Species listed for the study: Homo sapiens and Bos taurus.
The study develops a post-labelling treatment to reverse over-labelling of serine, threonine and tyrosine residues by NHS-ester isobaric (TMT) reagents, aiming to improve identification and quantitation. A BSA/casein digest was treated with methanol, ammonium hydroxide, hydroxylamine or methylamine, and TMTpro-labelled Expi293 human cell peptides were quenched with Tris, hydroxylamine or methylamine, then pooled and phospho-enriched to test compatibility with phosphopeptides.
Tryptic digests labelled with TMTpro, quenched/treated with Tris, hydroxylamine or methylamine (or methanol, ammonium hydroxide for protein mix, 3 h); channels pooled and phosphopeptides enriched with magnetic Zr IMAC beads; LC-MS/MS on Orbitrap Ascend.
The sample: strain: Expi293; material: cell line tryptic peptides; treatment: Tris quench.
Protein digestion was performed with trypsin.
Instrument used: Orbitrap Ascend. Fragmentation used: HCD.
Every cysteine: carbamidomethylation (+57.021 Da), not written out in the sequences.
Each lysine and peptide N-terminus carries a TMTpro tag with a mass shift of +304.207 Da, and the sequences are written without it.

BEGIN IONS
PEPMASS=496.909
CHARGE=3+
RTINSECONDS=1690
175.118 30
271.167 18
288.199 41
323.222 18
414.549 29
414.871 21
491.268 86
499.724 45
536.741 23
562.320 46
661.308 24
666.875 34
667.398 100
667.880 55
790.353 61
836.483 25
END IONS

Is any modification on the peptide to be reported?
Nope.

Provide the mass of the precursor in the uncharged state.
The value is 1487.705 Da, the product of (m/z − 1.00728) and 3.

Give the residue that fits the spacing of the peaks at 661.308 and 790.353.
Gap of 129.045 observed, consistent with residue mass 129.043 for glutamate (E).

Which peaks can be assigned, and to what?
y(1) +R	175.118
y(2) +L	288.199
y(5) +EDE	661.308
y(6) +E	790.353
y(8)++ +AH	499.724
b(2) +AD	491.268
b(3) +A	562.320
b(7)++	536.741

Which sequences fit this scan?
ADAHEEDELR
Reliability: 99%

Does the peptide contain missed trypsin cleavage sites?
No missed sites.

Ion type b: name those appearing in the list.
b2, b3 and b7.

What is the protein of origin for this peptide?
Coiled-coil domain-containing protein 93 (CCDC93, Q567U6, Homo sapiens), residues 237 to 246.

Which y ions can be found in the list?
y1, y2, y5, y6 and y8.